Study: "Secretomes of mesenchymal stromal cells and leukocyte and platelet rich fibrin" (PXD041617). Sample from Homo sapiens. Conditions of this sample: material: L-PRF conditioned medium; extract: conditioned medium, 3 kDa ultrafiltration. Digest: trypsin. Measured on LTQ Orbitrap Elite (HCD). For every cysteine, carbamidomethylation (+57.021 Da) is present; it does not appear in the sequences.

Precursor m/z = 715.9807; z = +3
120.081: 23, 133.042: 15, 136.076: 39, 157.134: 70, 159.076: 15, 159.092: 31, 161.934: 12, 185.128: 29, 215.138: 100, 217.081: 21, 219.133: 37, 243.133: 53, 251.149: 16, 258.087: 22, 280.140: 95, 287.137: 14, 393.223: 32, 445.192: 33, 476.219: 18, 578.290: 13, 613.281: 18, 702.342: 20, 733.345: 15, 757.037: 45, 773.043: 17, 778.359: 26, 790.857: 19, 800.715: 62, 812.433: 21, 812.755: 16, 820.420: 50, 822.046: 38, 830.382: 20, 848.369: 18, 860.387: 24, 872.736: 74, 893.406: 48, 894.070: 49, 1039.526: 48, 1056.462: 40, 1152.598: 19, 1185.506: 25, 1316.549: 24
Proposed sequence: LESDVSAQMEYCRTPCTV [99%]
Mods: only the fixed ones
Chemical formula: C87H140N24O33S3
Monoisotopic mass: 2144.9177 Da
Explained intensity: 35%
Backbone bonds with an ion: 9 of 17
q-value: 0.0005
Protein match: Fibrinogen beta chain (FGB, P02675)
Position in protein: 212-229
Taxon: Homo sapiens
Peptide ends: one end was not made by the enzyme
Stretches of unproven order: L1-E2, S3-D4, V5-A7, C12-T14, P15-C16, T17-V18
Fragment matches: 219.133 -> y2+; 476.219 -> y4+; 893.406 -> y7+; 1056.462 -> y8+; 1185.506 -> y9+; 1316.549 -> y10+; 243.133 -> b2+; 445.192 -> b4+; 702.342 -> b7+; 830.382 -> b8+; 613.281 -> b6-H2O+; 215.138 -> a2+; 287.137 -> int SAQ; 133.042 -> C(cam) immonium; 136.076 -> Y immonium